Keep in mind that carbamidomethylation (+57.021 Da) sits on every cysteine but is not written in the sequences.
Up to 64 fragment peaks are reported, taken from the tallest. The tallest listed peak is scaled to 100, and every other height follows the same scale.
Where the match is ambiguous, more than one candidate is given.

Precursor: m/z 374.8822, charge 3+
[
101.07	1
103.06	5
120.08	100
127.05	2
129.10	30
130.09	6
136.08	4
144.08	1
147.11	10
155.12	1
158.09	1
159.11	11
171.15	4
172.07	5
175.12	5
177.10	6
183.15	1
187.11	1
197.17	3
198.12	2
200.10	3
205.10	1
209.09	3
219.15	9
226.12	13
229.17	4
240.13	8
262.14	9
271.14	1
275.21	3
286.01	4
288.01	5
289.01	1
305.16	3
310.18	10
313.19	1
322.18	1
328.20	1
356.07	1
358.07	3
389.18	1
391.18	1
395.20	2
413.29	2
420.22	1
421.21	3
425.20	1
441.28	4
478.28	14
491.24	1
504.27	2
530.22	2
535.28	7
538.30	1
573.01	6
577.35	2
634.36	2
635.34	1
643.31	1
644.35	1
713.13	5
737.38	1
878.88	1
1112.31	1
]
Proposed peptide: KQAIFPQYK
Chance of being right: 99%
Chemical formula: C54H83N13O13; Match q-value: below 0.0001; Measured neutral mass: 1121.625 Da; Residues the ladder does not order: K1-A3, P6-Q7
Annotated peaks:
b2-H2O++: 120.08
y1-H2O: 129.10
internal PQ: 226.12
y1: 147.11
y2: 310.18
b2-NH3: 240.13
y4: 535.28
y1-NH3: 130.09
b4: 441.28
a2: 229.17
immonium Y: 136.08
internal QA: 200.10
y3-NH3: 421.21
a4: 413.29
internal PQ-CO: 198.12
internal QAI: 313.19
y3-H2O: 420.22
b3: 328.20
internal PQY: 389.18
immonium Q: 101.07

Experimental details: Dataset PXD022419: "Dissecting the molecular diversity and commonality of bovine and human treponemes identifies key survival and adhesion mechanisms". The sample: material: cell pellet. Enzyme used for proteolysis: trypsin. Instrument: Q Exactive.